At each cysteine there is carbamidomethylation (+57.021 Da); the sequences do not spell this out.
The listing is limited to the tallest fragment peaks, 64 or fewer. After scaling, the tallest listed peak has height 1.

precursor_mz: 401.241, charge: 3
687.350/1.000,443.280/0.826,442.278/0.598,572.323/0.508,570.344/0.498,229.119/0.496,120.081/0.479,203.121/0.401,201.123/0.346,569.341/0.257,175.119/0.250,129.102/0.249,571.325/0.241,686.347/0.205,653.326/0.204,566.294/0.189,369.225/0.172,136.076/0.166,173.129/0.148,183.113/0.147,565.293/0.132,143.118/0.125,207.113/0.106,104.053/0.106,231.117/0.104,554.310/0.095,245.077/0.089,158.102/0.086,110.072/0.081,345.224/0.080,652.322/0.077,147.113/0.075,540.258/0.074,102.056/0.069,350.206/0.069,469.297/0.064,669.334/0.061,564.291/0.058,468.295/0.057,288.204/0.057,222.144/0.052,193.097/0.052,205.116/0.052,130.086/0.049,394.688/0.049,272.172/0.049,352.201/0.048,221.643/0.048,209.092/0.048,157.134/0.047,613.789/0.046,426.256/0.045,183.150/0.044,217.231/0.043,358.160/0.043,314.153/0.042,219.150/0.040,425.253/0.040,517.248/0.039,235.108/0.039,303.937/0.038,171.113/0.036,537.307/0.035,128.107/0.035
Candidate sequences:
  KPLKELGNFR (confidence 50%)
Fragment assignments:
- 120.081: imm(F)
- 175.119: y1
- 102.056: imm(E)
- 537.307: y9(2+)

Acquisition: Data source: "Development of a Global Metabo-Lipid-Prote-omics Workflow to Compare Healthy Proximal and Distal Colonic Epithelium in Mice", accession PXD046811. The sample derives from Mus musculus. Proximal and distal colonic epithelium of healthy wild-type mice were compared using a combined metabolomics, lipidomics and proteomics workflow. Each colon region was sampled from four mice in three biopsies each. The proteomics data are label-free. Recorded for this sample: genotype: wild type; health: healthy. The peptides come from proteins digested with trypsin. Data were collected with HCD fragmentation on Q Exactive HF-X.